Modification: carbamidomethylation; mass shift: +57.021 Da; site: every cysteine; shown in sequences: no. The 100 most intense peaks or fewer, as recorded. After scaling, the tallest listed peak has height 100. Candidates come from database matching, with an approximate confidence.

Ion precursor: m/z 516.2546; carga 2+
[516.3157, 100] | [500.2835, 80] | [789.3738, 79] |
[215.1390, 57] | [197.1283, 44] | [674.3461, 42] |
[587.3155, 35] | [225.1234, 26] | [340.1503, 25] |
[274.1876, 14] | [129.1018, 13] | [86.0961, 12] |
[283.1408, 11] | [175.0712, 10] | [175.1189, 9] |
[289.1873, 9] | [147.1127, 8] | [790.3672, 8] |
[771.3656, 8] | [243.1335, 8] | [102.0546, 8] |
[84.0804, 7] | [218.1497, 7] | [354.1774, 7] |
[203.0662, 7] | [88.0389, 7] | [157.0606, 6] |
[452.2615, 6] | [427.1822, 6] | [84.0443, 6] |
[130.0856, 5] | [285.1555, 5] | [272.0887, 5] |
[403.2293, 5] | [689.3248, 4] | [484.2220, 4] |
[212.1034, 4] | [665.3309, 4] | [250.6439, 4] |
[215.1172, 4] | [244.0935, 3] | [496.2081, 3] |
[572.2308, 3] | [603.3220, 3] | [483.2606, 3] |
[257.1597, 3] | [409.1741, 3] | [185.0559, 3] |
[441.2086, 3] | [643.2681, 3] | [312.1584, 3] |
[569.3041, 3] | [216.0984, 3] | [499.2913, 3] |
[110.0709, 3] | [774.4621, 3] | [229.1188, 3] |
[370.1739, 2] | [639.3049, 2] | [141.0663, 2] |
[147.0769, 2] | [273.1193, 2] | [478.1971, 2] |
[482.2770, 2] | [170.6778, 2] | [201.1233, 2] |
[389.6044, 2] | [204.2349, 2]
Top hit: ELDSSPNAAK (prob. 0.99)
Formula: C42H70N12O18
Mass error: +1.5 ppm
Backbone bonds with an ion: 8 of 9
From protein: ATPase, AAA family protein (TGME49_234420, A0A125YNK2)
Position in protein: 50-59
Ion assignments:
mz,ion
500.2835,y5
789.3738,y8
215.1390,a2
674.3461,y7
587.3155,y6
225.1234,b2-H2O
340.1503,b3-H2O
129.1018,y1-H2O
86.0961,imm L/I
283.1408,int PNA
175.0712,int SS
289.1873,y3
147.1127,y1
771.3656,y8-H2O
243.1335,b2
102.0546,a1
84.0804,imm K-NH3
218.1497,y2
354.1774,int PNAA
203.0662,int DS
88.0389,imm D
157.0606,int SS-H2O
427.1822,b4-H2O
84.0443,imm E-H2O
130.0856,y1-NH3
285.1555,y6-H2O 2+
403.2293,y4
212.1034,int PN
250.6439,y5 2+
483.2606,y5-NH3
185.0559,int DS-H2O
569.3041,y6-H2O
229.1188,int LD
370.1739,int SPNA
147.0769,int SS-CO
201.1233,y2-NH3

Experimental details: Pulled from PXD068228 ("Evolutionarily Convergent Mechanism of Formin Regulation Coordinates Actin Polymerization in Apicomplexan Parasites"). Sample source (organism): Toxoplasma gondii ME49. Sample details: strain: ME49; extract: in-gel tryptic digest. Proteolytic enzyme: trypsin. Instrument of acquisition: Orbitrap Eclipse.